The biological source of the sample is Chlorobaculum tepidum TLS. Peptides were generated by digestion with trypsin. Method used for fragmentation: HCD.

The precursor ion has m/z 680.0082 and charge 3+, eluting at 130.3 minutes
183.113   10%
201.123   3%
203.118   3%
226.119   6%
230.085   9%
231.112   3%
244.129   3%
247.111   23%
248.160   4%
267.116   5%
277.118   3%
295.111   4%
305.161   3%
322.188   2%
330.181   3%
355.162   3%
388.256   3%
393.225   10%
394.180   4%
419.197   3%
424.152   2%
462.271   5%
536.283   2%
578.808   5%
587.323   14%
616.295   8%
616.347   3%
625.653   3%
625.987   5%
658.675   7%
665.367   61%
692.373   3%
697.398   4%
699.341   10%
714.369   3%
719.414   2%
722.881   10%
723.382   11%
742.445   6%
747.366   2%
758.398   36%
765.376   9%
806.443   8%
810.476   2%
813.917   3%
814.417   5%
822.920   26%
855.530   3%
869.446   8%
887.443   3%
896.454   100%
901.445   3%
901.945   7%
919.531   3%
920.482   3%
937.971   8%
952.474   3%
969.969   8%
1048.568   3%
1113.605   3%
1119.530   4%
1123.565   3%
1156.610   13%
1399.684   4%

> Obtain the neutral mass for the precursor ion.
M = (m/z − 1.00728) × 3 = 2037.003 Da.

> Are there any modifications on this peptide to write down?
Yes, it bears oxidation on M2.

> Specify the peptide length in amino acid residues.
Its length is 18 residues.

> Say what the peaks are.
y2+ +FR (322.188), y3+ +A (393.225), y6+ +AVE (692.373), y8+ +EV (920.482), y10++ +PR (587.323), y12++ +GV (665.367), y13++ +D (722.881), y14++ +A (758.398), y15++ +E (822.920), y16++ +F (896.454), y17++ +M(ox) (969.969), b2+ +VM(ox) (247.111), b3+ +F (394.180), y2-NH3+ (305.161), y10-NH3+ (1156.610), y10-NH3++ (578.808), y13-NH3++ (714.369), y15-H2O++ (813.917), y16-H2O++ (887.443), y17-CH4SO++ (937.971), b2-CH4SO+ (183.113), b3-CH4SO+ (330.181), precursor-CH4SO+++ (658.675), int. M(ox)F-CO (267.116), int. FE (277.118), int. M(ox)F (295.111), int. M(ox)FE (424.152), y13++ iso1 (723.382), y15-H2O++ iso1 (814.417)

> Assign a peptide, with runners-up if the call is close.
{"VM(ox)FEADGVPREVAVEAFR": "99%"}

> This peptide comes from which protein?
Large ribosomal subunit protein uL16 (rplP, Q8KAH9), residues 102 to 119.